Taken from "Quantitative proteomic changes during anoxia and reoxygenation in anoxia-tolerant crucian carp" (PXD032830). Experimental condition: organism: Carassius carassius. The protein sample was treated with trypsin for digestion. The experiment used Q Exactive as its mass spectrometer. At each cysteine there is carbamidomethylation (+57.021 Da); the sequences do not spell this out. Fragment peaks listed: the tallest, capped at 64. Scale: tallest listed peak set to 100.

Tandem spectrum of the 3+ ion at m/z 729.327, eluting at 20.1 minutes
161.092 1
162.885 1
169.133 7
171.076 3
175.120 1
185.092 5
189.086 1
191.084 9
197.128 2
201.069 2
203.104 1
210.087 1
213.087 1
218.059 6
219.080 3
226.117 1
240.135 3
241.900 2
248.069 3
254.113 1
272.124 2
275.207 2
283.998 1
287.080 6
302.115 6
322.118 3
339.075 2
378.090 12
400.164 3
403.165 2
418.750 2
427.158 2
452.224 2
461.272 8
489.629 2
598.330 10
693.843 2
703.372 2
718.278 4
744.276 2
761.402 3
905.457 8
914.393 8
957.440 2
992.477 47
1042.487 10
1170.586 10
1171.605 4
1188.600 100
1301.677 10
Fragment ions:
- y2+ +KK, 275.207
- y4+ +GE, 461.272
- y5+ +H, 598.330
- y9+, 992.477
- y11+ +PV, 1188.600
- y12+ +L, 1301.677
- b2+ +MS, 219.080
- y11-H2O+, 1170.586
- b2-H2O+, 201.069
- b3-H2O+, 302.115
- b4-H2O+, 403.165
- a2+, 191.084
- int(ST-CO), 161.092
- int(PV-CO), 169.133
- int(ST-H2O), 171.076
- int(TT-H2O), 185.092
- int(ST), 189.086
- int(PV), 197.128
- int(TT), 203.104
- int(CG), 218.059
- int(SC), 248.069
- int(CGC), 378.090
- int(HGEK), 452.224
Candidate: MSTTSCGCLPVSGSYHGEKK, 90%
Mods: only the fixed ones; Molecular formula: C89H144N26O32S3; Calculated monoisotopic mass: 2184.9602 Da; Explained intensity: 76%; Bonds covered: 7 of 19; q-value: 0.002; Precursor neutral mass: 2184.959 Da; Termini: one end was not made by the enzyme